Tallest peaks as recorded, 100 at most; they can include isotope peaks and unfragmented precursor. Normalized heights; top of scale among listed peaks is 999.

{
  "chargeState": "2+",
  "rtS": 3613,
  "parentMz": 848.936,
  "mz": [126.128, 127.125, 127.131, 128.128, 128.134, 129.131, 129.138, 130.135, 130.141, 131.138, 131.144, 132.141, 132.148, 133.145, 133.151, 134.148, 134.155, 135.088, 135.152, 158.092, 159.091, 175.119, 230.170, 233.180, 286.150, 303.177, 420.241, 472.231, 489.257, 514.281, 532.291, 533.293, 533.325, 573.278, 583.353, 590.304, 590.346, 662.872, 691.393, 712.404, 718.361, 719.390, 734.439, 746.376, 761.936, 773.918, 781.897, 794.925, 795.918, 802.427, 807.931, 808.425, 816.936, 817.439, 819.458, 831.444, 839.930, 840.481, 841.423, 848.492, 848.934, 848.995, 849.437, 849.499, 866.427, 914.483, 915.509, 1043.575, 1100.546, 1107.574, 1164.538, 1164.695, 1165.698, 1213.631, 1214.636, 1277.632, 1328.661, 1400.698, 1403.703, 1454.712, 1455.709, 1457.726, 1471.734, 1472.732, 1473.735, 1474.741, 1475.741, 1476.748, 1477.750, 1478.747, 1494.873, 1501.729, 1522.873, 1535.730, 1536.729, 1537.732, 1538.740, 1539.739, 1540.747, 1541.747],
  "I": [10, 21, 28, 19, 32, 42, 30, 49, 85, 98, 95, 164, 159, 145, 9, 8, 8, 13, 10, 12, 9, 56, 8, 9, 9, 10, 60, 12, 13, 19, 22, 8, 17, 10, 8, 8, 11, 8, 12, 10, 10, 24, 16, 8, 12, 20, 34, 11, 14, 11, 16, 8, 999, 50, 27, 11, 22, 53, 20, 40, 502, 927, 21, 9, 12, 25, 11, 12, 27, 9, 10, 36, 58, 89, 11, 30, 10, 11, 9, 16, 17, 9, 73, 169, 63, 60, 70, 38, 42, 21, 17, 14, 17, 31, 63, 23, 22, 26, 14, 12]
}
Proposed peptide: (tmtpro)-DLGEM(ox)LQTWGAR (prob. 0.90)
Formula: C67[13C]7H118N18[15N]2O23S
Theoretical neutral mass: 1695.8575 Da
Explained intensity: 58%
Taxon: Mus musculus
Measured neutral mass: 1695.857 Da
Order not shown by the fragments: G10-A11
Ion assignments: y1 175.119, y3 303.177, y4 489.257, y5 590.304, y6 718.361, y7 831.444, y10 1164.538, y11 1277.632, b1 420.241, b2 533.325, b3 590.346, b4 719.390, b5 866.427, b7 1107.574, y1-NH3 158.092, y3-NH3 286.150, y4-NH3 472.231, y5-NH3 573.278, y8-CH4SO 914.483, y10-CH4SO 1100.546, y11-CH4SO 1213.631, b5-CH4SO 802.427, b6-CH4SO 915.509, b7-CH4SO 1043.575, a4 691.393, parent-CH4SO²⁺ 816.936, parent-H2O²⁺ 839.930, parent²⁺ 848.934, imm(W) 159.091, tag reporter 126.128, tag reporter 127.125, tag reporter 127.131, tag reporter 128.128, tag reporter 128.134, tag reporter 129.131, tag reporter 129.138, tag reporter 130.135, tag reporter 130.141, tag reporter 131.138, tag reporter 131.144, tag reporter 132.141, tag reporter 132.148, tag reporter 133.145, tag reporter 133.151, tag reporter 134.148, tag reporter 134.155, tag reporter 135.152, parent-CH4SO²⁺+i 817.439, parent²⁺+i 849.437, y11-CH4SO+i 1214.636

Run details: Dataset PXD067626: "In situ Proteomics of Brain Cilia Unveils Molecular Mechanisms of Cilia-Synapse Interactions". The sample comes from Mus musculus. Recorded for this sample: extract: streptavidin-enriched biotinylated proteins; fraction: fraction 9. Digestion: trypsin. These are HCD spectra.